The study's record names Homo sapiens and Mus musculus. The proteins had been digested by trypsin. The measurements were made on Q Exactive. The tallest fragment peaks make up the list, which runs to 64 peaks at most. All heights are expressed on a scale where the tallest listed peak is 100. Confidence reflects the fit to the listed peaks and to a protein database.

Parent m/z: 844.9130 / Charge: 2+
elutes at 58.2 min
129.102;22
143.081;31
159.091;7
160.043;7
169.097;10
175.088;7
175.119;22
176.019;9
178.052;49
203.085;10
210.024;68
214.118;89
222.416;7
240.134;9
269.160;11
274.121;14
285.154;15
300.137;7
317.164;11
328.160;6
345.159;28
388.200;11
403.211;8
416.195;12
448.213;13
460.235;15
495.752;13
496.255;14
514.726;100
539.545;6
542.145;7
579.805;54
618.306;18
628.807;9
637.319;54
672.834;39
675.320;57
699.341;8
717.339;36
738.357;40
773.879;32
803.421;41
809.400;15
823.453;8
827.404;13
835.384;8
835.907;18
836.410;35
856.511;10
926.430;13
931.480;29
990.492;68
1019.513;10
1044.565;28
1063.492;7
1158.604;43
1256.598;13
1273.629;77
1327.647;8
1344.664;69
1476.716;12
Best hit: AAAMAN[+0.9840]NLQKGSAGPMR
Match confidence: 0.99
Modified residues: deamidation on N6; Chemical formula: C68H117N23O23S2
Fragment assignments:
  214.12 b3
  1273.63 y12
  1344.66 y13
  675.32 y7
  637.32 y12++
  579.81 y11++
  1158.60 y11
  803.42 y8
  738.36 y14++
  672.83 y13++
  836.41 prec-NH3++
  773.88 y15++
  143.08 b2
  931.48 y9
  1044.57 y10
  345.16 b4
  175.12 y1
  618.31 y6
  835.91 prec-H2O++
  460.24 y4
  809.40 y16++
  274.12 int. AAM
  1256.60 y12-NH3
  416.20 b5
  317.16 a4
  388.20 a5
  203.09 int. AM
  628.81 y12-NH3++
  1327.65 y13-NH3
  403.21 y3
  175.09 int. AM-CO